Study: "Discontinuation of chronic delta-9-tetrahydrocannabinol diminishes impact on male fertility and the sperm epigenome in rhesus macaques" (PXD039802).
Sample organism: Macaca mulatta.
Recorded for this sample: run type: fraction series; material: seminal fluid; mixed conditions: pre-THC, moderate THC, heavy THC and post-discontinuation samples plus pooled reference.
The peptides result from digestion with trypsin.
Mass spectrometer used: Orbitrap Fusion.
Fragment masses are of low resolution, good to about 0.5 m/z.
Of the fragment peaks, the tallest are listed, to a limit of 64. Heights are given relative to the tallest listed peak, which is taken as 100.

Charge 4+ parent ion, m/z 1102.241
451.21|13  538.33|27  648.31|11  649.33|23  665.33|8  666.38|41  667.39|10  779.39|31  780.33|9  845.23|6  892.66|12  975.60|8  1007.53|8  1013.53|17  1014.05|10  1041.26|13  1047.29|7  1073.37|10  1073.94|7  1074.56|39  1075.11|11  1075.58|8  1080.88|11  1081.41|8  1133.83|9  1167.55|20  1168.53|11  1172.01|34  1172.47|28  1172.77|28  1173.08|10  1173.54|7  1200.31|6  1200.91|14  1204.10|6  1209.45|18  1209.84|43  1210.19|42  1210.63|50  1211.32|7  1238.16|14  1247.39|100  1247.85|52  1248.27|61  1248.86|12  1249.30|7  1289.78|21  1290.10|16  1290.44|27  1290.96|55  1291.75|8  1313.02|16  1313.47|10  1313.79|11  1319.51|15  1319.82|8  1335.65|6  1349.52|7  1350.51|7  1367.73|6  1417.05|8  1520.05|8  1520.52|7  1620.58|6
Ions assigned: 451.21 = y1 +K(+304.21), 538.33 = y2 +S, 666.38 = y3 +Q, 779.39 = y4 +I, 892.66 = y5 +L, 1007.53 = y6 +D, 1167.55 = y7 +C(+57.02), 1367.73 = y9 +TV, 845.23 = b4, 1073.37 = b6 +PM, 1349.52 = b19++, 1520.05 = b22++ +PQD, 1013.53 = b22+++, 1047.29 = b23+++ +T, 1172.01 = b26+++ +VC(+57.02)D, 1209.84 = b27+++ +L, 1247.39 = b28+++ +I, 1290.10 = b29+++ +Q, 648.31 = y3-H2O, 649.33 = y3-NH3, 1073.94 = y15-H2O++, 1041.26 = y23+++ or b23-H2O+++, 667.39 = y3 isotope, 780.33 = y4 isotope, 1168.53 = y7 isotope
Best match: (+304.21)-YGC(+57.02)C(+57.02)PMPNAIC(+57.02)C(+57.02)SDHLHC(+57.02)C(+57.02)PQDTVC(+57.02)DLIQSK(+304.21) via the M+1 peak (medium); alternatively (+304.21)-YGC(+57.02)C(+57.02)PMPNAIC(+57.02)C(+57.02)SDHLHC(+57.02)C(+57.02)PQ(+0.98)DTVC(+57.02)DLIQSK(+304.21) (very low); alternatively (+304.21)-YGC(+57.02)C(+57.02)PMPN(+0.98)AIC(+57.02)C(+57.02)SDHLHC(+57.02)C(+57.02)PQDTVC(+57.02)DLIQSK(+304.21) (very low)
Source protein: Progranulin (GRN, F7HAN1)
Protein's organism: Macaca mulatta
Observed mass: 4404.935 Da (M+1 peak)